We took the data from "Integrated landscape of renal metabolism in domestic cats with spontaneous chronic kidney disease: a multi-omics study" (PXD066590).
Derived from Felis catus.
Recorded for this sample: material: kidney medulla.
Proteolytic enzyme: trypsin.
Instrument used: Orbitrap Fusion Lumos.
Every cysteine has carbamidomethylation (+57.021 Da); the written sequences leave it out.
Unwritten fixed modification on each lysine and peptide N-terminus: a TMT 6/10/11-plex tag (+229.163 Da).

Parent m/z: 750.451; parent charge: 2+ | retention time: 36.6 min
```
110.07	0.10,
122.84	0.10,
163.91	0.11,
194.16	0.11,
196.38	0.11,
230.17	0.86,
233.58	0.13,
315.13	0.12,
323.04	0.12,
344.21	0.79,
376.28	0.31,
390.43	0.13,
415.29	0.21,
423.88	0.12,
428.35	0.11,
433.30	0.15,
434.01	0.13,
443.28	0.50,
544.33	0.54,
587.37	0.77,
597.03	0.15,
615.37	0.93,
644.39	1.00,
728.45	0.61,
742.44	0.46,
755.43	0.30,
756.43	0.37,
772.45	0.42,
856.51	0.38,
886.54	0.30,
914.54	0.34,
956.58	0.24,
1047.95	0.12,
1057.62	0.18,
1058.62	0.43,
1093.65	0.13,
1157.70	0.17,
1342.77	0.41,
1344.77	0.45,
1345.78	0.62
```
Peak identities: 376.28: y1 +K, 433.30: y2 +G, 587.37: y4 +PG, 644.39: y5 +G, 772.45: y6 +Q, 956.58: y8 +AI, 1057.62: y9 +T, 344.21: b1 +N, 443.28: b2 +V, 544.33: b3 +T, 615.37: b4 +A, 728.45: b5 +I, 856.51: b6 +Q, 755.43: y6-NH3, 415.29: a2, 230.17: intact tag
Possible sequences: {"NVTAIQGPGGK": "almost certain"}
Modified residues: only the fixed ones
Molecular formula: C60[13C]8H116N16[15N]2O19
Calculated mass: 1498.8873 Da
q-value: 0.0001
Residues the ladder does not order: P8-G9